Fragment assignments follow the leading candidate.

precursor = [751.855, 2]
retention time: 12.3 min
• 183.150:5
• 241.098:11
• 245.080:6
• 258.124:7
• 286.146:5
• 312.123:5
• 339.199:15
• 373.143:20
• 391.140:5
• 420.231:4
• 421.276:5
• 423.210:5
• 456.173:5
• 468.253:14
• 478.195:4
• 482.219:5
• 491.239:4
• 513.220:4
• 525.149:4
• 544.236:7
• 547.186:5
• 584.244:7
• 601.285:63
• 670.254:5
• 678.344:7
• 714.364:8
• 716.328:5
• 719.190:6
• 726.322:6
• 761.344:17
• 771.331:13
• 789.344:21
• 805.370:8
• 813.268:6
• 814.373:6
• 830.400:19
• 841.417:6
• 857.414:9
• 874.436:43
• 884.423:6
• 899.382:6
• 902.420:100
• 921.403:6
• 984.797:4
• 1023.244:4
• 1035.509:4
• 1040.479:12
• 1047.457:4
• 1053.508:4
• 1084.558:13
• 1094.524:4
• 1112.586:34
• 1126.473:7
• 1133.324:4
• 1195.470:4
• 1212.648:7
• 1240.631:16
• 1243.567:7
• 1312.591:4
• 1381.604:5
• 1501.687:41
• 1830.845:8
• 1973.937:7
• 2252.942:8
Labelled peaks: y3 +QED = 391.140 | y5 +PI = 601.285 | y6 +I = 714.364 | b2 +RE = 286.146 | b4 +EE = 544.236 | b7 +GST = 789.344 | b8 +I = 902.420 | b10 +PI = 1112.586 | b11 +Q = 1240.631 | y2-H2O = 245.080 | y3-H2O = 373.143 | b5-NH3 = 584.244 | b6-H2O = 670.254 | b7-H2O = 771.331 | b8-H2O = 884.423 | b9-H2O^2 = 491.239 | b10-H2O = 1094.524 | a7 = 761.344 | a8 = 874.436 | a10 = 1084.558 | internal-PIQ = 339.199
Candidate: REEEGSTIPIQED, 75%; REEESGTIPIQED, 20%
These differ by one swap of neighbours.
Neutral mass: 1501.695 Da

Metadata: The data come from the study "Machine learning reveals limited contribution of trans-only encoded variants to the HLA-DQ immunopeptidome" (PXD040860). The sample was obtained from Homo sapiens. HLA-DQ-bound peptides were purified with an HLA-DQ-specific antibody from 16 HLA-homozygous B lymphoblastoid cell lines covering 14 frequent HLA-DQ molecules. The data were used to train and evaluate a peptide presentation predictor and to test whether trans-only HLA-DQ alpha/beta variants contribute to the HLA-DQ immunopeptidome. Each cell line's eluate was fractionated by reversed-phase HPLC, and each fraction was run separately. Experimental condition: run type: fraction series; strain: IHW09031; material: HLA-homozygous B lymphoblastoid cells; medium: RPMI with 15% fetal bovine serum and sodium pyruvate; extract: HLA-DQ-bound peptides (SPVL3 antibody affinity eluate); fraction: RP-HPLC fraction 17. Digestion enzyme: none used. For these measurements the instrument was TripleTOF 5600.